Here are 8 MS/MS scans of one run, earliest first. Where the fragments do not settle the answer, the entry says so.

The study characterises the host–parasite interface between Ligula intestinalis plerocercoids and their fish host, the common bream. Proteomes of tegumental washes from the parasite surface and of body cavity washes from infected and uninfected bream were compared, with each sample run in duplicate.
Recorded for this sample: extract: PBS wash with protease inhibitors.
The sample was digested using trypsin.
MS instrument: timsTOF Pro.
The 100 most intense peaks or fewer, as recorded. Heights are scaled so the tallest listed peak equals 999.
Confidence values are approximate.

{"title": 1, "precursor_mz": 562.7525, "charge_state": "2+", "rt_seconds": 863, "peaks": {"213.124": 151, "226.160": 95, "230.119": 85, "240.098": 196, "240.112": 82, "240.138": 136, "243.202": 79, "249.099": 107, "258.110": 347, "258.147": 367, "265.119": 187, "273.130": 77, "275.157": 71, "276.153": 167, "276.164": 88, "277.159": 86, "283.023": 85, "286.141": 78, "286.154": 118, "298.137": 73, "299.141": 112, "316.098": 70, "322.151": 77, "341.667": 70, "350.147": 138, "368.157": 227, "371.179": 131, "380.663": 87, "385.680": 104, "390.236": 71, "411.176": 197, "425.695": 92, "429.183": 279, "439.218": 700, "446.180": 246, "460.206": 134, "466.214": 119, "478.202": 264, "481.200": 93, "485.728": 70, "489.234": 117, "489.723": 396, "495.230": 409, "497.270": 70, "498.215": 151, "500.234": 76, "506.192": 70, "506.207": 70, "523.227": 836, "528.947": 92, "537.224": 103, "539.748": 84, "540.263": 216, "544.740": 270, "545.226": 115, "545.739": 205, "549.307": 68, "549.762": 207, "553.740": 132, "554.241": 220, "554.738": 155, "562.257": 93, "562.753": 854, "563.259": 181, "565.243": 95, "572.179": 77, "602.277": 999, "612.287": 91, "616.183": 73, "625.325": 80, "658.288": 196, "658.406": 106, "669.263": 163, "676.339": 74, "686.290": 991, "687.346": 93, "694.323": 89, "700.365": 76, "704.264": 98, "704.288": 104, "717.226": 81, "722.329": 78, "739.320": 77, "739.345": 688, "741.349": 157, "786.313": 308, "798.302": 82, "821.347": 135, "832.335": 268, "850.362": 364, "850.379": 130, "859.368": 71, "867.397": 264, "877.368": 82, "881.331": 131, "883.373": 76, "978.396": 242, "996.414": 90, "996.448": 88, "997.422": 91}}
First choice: [Formyl]-TQQHYYEK
Posterior probability: 0.85
Other candidates: other (prob. 0.15)
Precursor error: -2.7 ppm; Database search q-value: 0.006; Observed mass: 1123.490 Da
Peaks accounted for:
- 276.153: y2
- 439.218: y3
- 602.277: y4
- 739.345: y5
- 867.397: y6
- 258.110: b2
- 523.227: b4
- 686.290: b5
- 978.396: b7
- 258.147: y2-H2O
- 850.379: y6-NH3
- 425.695: y6-NH3^2
- 489.234: y7-H2O^2
- 489.723: y7-NH3^2
- 240.098: b2-H2O
- 368.157: b3-H2O
- 506.192: b4-NH3
- 669.263: b5-NH3
- 832.335: b6-NH3
- 495.230: a4
- 553.740: precursor-H2O^2
- 554.241: precursor-NH3^2
- 562.753: precursor^2
- 554.738: precursor-NH3^2 iso1
- 563.259: precursor^2 iso1

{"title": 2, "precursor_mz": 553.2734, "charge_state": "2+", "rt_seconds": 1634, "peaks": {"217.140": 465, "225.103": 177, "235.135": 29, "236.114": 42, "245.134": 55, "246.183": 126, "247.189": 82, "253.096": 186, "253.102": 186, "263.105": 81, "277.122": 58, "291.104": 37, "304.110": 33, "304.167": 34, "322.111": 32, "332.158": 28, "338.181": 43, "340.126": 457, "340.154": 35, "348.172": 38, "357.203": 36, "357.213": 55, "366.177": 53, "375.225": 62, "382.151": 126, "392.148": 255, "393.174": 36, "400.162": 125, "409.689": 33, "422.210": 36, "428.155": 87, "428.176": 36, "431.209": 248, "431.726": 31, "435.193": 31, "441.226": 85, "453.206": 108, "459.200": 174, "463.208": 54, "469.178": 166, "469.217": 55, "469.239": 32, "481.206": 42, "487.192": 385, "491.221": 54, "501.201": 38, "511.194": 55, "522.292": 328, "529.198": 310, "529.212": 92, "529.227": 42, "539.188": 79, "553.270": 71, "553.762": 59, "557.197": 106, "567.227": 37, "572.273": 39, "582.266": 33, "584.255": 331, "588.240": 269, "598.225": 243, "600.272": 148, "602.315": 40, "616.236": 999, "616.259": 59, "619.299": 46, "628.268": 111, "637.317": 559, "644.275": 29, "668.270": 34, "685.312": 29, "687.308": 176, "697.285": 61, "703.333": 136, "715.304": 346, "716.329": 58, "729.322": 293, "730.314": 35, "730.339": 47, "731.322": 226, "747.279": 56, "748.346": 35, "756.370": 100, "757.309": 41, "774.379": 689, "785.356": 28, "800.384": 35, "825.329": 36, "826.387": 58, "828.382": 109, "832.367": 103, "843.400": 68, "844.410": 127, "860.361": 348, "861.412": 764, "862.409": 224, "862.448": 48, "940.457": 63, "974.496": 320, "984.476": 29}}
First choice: no confident match
Observed mass: 1104.532 Da

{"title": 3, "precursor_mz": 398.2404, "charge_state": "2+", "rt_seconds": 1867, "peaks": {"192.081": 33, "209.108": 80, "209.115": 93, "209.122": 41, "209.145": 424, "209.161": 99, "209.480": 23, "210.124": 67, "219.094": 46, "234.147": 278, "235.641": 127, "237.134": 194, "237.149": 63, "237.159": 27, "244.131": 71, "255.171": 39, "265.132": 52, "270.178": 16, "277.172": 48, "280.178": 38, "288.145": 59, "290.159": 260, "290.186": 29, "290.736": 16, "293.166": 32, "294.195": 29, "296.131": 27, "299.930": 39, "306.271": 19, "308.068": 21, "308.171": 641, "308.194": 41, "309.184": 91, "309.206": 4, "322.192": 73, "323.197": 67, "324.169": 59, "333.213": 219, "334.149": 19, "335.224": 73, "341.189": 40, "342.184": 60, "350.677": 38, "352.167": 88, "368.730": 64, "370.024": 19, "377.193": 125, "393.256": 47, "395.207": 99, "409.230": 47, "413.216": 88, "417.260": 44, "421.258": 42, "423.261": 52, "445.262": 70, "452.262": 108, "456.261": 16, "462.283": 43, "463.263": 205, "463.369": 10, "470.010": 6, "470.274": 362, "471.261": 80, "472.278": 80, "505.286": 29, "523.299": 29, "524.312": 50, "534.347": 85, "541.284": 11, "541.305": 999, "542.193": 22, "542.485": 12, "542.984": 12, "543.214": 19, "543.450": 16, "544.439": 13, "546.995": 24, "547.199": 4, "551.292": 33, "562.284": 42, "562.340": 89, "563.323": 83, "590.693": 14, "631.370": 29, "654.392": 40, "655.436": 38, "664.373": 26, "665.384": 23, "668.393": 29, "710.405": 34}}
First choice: [Formyl]-LIAHVSK
Posterior probability: 0.90
Precursor error: +1.5 ppm; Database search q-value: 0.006; Observed mass: 794.466 Da
Peaks accounted for:
- 234.147: y2
- 333.213: y3
- 470.274: y4
- 235.641: y4^2
- 541.305: y5
- 654.392: y6
- 255.171: b2
- 463.263: b4
- 562.340: b5
- 452.262: y4-H2O
- 523.299: y5-H2O
- 237.159: b2-H2O
- 308.194: b3-H2O
- 445.262: b4-H2O
- 308.171: AHV internal
- 324.169: HVS internal
- 395.207: AHVS internal
- 421.258: IAHV internal

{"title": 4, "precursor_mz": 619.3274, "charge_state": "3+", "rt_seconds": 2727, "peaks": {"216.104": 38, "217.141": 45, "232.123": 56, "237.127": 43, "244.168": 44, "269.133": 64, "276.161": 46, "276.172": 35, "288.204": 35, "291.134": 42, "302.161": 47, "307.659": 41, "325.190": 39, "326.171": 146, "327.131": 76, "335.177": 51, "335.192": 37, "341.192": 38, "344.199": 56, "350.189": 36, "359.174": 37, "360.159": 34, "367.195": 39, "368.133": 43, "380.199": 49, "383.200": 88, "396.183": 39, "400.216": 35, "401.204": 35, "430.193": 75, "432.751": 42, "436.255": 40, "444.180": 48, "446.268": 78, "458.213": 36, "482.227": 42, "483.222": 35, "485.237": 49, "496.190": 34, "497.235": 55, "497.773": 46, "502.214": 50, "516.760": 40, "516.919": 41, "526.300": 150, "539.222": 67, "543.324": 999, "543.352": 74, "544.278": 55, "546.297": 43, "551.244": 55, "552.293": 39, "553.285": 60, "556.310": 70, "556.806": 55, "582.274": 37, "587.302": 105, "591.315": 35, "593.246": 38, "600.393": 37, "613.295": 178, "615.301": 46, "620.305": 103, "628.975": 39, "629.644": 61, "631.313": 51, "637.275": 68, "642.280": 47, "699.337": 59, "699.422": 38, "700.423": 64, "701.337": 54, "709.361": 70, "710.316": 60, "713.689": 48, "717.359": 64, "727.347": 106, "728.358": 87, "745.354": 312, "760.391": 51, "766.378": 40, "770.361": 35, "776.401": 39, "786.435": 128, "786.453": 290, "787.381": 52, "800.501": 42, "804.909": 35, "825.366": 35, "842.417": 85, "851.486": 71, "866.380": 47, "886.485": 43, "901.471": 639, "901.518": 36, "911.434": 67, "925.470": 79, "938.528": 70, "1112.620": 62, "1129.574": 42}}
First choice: VMLGETNPIDSK[Formyl]PGTIR
Posterior probability: 0.90
Precursor error: +5.1 ppm; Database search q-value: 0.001; Observed mass: 1854.960 Da
Peaks accounted for:
- 288.204: y2
- 446.268: y4
- 543.324: y5
- 699.422: y6
- 786.453: y7
- 901.471: y8
- 556.310: y10^2
- 344.199: b3
- 631.313: b6
- 745.354: b7
- 842.417: b8
- 526.300: y5-NH3
- 804.909: y15-NH3^2
- 613.295: b6-H2O
- 727.347: b7-H2O
- 825.366: b8-NH3
- 717.359: a7
- 325.190: NPI internal
- 326.171: PID internal
- 401.204: LGET internal
- 556.806: y10^2 iso1
- 728.358: b7-H2O iso1

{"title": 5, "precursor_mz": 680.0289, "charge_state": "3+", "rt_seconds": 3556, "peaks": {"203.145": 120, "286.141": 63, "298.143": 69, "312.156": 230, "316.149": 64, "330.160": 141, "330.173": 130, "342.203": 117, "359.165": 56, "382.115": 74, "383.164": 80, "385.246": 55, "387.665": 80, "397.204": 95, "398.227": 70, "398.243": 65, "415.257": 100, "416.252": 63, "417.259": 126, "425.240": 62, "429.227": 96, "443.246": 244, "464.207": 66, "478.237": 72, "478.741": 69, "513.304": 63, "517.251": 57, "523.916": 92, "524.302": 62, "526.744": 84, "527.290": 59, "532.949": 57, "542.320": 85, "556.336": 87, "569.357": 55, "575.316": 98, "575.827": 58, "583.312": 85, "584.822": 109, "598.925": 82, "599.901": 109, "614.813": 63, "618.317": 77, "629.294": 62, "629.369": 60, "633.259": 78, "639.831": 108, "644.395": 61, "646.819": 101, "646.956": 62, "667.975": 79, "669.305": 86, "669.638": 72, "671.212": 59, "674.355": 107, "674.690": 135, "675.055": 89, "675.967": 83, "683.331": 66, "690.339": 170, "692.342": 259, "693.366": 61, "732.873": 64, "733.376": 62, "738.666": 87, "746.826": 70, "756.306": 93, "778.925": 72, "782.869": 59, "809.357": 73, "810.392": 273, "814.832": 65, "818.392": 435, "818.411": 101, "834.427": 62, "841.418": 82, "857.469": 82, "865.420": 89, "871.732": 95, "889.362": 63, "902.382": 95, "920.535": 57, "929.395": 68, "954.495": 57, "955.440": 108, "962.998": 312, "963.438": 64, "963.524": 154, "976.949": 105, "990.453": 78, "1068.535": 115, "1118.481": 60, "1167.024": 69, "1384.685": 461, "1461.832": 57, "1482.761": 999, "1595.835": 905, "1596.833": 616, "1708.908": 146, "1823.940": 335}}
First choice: none found
Observed mass: 2037.065 Da

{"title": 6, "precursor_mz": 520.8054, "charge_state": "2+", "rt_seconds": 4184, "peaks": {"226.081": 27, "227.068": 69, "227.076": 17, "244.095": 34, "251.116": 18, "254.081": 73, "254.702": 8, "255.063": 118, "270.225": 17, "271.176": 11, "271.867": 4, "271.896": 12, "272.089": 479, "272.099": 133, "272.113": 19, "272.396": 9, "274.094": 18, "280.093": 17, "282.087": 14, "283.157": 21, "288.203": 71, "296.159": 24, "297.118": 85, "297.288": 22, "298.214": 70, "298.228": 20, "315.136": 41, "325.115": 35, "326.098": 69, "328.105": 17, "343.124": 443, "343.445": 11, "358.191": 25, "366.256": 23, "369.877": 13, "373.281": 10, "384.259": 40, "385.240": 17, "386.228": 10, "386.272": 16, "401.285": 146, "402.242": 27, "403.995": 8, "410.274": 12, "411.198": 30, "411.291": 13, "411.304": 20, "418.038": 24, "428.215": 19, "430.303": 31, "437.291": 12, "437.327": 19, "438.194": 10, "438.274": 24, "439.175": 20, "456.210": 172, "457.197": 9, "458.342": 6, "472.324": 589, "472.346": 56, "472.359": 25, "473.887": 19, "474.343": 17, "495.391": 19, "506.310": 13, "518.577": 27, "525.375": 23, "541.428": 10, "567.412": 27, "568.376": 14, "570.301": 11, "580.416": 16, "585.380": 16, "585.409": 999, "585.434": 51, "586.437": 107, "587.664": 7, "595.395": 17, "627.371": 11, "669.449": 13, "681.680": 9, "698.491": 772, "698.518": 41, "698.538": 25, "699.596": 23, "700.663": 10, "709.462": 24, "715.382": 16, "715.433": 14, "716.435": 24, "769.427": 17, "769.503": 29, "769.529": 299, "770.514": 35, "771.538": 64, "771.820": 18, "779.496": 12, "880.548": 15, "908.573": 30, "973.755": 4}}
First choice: [Formyl]-NEALIALLR
Posterior probability: 0.80
Other candidates: other (prob. 0.20)
Observed mass: 1039.596 Da
Peaks accounted for:
- 288.203: y2
- 401.285: y3
- 472.324: y4
- 585.409: y5
- 698.491: y6
- 769.529: y7
- 272.089: b2
- 343.124: b3
- 456.210: b4
- 271.176: y2-NH3
- 384.259: y3-NH3
- 568.376: y5-NH3
- 254.081: b2-H2O
- 255.063: b2-NH3
- 325.115: b3-H2O
- 326.098: b3-NH3
- 438.194: b4-H2O
- 439.175: b4-NH3
- 244.095: a2
- 428.215: a4
- 298.214: ALI internal

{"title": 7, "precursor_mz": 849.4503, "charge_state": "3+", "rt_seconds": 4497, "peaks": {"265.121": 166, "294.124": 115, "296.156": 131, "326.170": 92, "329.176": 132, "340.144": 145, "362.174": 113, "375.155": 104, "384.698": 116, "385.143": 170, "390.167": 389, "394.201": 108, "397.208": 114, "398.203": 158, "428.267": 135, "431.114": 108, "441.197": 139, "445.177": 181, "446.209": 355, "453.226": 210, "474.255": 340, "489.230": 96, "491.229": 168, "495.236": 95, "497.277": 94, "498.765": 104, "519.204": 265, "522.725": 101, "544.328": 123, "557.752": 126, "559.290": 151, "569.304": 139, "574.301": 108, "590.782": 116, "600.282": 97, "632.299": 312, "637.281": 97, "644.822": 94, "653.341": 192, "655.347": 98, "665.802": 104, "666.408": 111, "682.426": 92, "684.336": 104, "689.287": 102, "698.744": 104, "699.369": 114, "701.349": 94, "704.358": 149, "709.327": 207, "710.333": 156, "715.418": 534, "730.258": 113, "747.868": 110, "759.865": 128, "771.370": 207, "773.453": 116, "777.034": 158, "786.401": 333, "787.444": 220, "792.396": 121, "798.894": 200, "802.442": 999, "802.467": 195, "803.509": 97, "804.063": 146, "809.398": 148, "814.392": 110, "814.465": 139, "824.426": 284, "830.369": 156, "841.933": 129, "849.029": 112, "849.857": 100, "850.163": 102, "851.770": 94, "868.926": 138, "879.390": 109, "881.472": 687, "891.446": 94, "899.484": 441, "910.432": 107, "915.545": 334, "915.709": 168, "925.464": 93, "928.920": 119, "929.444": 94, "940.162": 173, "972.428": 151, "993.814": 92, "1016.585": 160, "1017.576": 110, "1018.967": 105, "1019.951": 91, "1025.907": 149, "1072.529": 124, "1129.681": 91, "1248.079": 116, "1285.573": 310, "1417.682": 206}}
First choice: MAHLFVSLPQ[Deamidated]YEITISPFNLPK
Posterior probability: 0.85
Other candidates: other (prob. 0.15)
Precursor error: +0.0 ppm; Observed mass: 2545.329 Da
Peaks accounted for:
- 715.418: y6
- 802.442: y7
- 915.545: y8
- 1016.585: y9
- 1129.681: y10
- 824.426: y14^2
- 340.144: b3
- 453.226: b4
- 699.369: b6
- 786.401: b7
- 899.484: b8
- 498.765: b9^2
- 644.822: b11^2
- 1417.682: b12
- 384.698: b7-H2O^2
- 881.472: b8-H2O
- 390.167: PQ[Deamidated]Y internal

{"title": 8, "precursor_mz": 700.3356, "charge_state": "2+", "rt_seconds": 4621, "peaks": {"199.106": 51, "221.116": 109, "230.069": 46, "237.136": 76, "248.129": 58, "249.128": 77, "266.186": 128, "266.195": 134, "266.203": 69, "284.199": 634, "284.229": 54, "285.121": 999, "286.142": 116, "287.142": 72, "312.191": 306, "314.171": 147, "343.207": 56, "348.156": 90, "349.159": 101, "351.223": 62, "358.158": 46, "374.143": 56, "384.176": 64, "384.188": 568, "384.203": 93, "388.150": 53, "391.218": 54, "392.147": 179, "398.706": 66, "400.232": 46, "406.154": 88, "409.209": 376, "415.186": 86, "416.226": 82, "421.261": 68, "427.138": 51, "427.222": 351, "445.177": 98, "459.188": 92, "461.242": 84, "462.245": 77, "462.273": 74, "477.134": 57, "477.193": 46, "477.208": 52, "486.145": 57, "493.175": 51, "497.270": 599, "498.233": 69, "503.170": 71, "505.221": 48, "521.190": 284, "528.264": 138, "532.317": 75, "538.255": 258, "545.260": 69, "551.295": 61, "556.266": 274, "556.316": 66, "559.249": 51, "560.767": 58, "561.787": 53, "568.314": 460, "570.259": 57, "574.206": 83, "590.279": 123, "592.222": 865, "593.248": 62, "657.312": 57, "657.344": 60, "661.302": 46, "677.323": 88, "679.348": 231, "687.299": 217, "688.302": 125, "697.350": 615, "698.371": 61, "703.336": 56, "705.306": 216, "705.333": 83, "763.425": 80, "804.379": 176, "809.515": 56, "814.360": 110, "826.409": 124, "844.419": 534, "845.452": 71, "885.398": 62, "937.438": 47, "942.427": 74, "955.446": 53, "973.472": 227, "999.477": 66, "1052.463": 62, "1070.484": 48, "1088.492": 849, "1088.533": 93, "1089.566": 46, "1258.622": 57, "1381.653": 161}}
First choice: [Formyl]-IGIDEFEALVHE
Posterior probability: 0.85
Other candidates: other (prob. 0.15)
Precursor error: -7.2 ppm; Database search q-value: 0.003; Observed mass: 1398.657 Da
Peaks accounted for:
- 285.121: y2
- 384.188: y3
- 497.270: y4
- 568.314: y5
- 697.350: y6
- 844.419: y7
- 973.472: y8
- 1088.492: y9
- 1258.622: y11
- 199.106: b2
- 312.191: b3
- 427.222: b4
- 556.266: b5
- 703.336: b6
- 679.348: y6-H2O
- 826.409: y7-H2O
- 955.446: y8-H2O
- 1070.484: y9-H2O
- 409.209: b4-H2O
- 538.255: b5-H2O
- 814.360: b7-H2O
- 885.398: b8-H2O
- 284.199: a3
- 528.264: a5
- 237.136: VH internal
- 286.142: GID internal
- 314.171: EAL internal
- 348.156: FEA internal
- 392.147: DEF internal
- 415.186: GIDE internal
- 461.242: FEAL internal
- 521.190: DEFE internal